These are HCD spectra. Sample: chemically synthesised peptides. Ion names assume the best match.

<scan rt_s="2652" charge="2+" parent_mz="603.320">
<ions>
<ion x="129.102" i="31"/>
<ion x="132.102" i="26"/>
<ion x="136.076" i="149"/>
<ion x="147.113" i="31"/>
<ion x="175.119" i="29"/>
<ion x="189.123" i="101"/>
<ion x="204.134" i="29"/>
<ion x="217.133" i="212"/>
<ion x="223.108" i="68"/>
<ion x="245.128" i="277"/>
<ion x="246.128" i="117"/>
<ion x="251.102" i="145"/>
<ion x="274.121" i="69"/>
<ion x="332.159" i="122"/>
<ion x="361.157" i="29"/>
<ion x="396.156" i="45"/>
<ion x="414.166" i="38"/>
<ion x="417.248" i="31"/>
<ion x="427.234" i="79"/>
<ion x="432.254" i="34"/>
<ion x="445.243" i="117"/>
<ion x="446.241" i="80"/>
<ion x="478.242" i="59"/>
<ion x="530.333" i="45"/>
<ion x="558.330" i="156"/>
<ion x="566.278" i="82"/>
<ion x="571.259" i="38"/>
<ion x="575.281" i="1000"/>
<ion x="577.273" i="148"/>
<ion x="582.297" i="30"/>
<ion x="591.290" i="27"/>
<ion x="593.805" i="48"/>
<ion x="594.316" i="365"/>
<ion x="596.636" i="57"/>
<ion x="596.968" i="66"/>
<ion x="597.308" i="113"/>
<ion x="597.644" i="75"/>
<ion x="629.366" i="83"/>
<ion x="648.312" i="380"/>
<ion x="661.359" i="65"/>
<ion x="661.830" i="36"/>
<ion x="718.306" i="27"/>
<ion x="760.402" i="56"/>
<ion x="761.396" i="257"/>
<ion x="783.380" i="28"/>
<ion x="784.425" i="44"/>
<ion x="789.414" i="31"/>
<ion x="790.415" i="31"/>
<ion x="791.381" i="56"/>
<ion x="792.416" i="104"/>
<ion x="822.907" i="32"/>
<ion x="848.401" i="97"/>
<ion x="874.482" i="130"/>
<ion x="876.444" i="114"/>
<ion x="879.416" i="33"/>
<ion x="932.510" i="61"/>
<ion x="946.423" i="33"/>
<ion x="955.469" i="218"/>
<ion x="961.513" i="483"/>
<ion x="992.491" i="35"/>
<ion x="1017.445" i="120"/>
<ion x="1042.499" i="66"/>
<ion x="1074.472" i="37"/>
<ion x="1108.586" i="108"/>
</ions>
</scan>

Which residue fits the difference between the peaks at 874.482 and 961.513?
Here the gap is 87.031, a match for serine (S) with its residue mass of 87.032.

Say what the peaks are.
147.113 y1
204.134 y2
446.241 y4
577.273 y5
648.312 y6
761.396 y7
874.482 y8
961.513 y9
1108.586 y10
245.128 b2
332.159 b3
445.243 b4
558.330 b5
629.366 b6
760.402 b7
129.102 y1-H2O
427.234 b4-H2O
1042.499 b10-NH3
217.133 a2
417.248 a4
530.333 a5
594.316 precursor-H2O(2+)

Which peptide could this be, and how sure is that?
PFSLLAMNQGK
Reliability: secure

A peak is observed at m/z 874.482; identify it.
m/z 874.482 = y8; the last 8 residues (LLAMNQGK), charge 1+.